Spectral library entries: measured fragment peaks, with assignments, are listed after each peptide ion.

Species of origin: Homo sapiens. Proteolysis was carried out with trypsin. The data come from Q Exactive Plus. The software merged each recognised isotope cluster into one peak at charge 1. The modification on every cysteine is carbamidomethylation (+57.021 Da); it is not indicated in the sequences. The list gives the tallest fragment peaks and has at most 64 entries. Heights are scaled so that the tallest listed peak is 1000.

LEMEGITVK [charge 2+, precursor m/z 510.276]
102.055 : 74 <imm E>
104.053 : 37 <imm M>
129.102 : 88 <y1-H2O>
130.086 : 21 <y1-NH3>
136.075 : 25
143.118 : 15
147.113 : 71 <y1>
158.792 : 14
175.119 : 26
197.129 : 35
215.139 : 673 <a2>
233.095 : 21 <int EM-CO>
243.134 : 495 <b2>
246.181 : 37 <y2>
261.090 : 36 <int EM>
272.160 : 21 <int GIT>
294.174 : 21
318.111 : 19 <int MEG>
347.229 : 146 <y3>
374.174 : 11 <b3>
389.211 : 26 <y7²⁺>
403.199 : 19
482.260 : 20
500.216 : 14
514.232 : 20
517.335 : 185 <y5>
532.242 : 21
587.340 : 55
613.299 : 16
628.365 : 30 <y6-H2O>
632.333 : 60
646.377 : 224 <y6>
759.407 : 18 <y7-H2O>
760.421 : 22
761.435 : 14
777.416 : 1000 <y7>
845.385 : 21
888.448 : 80 <y8-H2O>
906.459 : 324 <y8>
984.553 : 23
1112.606 : 25
1130.609 : 44
1229.679 : 40
1301.726 : 32
Confidence: 99%